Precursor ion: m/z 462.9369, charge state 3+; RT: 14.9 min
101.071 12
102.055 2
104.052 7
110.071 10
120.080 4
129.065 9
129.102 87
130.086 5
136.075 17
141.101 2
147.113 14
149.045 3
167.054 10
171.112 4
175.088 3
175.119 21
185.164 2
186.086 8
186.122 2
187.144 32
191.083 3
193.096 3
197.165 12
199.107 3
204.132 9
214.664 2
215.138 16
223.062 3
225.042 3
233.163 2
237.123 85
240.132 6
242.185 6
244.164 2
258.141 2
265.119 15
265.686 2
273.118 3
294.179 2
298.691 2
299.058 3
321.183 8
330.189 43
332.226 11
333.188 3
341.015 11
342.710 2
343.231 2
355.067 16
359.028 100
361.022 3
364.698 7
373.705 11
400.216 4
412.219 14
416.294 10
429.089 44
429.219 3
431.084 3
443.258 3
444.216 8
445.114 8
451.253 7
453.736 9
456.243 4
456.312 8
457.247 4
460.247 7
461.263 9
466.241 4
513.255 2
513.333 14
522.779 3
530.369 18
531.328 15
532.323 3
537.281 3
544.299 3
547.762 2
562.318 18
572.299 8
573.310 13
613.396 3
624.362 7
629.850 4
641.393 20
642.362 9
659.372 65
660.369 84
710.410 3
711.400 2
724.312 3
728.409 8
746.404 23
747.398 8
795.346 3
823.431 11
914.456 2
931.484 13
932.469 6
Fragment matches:
129.102: y1-18
659.372: y6
330.189: y6^2+
746.404: y7
641.393: b6
562.318: y5
147.113: y1
513.333: b5
931.484: y9
573.310: y11^2+
101.071: Imm-Q
373.705: y7^2+
332.226: y3
204.132: y2
461.263: y4
321.183: y6-18^2+
456.312: b4
624.362: b6-17
364.698: y7-18^2+
242.185: b2
130.086: y1-17
629.850: y12^2+
457.247: y9-18^2+
456.243: internal PTEK
466.241: y9^2+
400.216: internal TIGQ
710.410: b7-18
544.299: y5-18
443.258: y4-18
429.219: y8-17^2+
273.118: internal GQS
613.396: a6
522.779: y10^2+
914.456: y9-17
102.055: Imm-E
711.400: b7-17
343.231: b3
186.122: y2-18
Assignment: KITIGQSPTEKGK
Confidence in the match: secure
Molecular formula: C60H107N17O20; Precursor error: +0.8 ppm; Intensity explained: 38%; Cleavages seen: 12 of 12; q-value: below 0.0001; Precursor neutral mass: 1385.789 Da; Order not fixed by the main ion series: none

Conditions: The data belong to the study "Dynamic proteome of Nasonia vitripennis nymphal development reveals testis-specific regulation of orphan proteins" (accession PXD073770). The sample was taken from Nasonia vitripennis. The digest was prepared with trypsin. Measured on Q Exactive HF.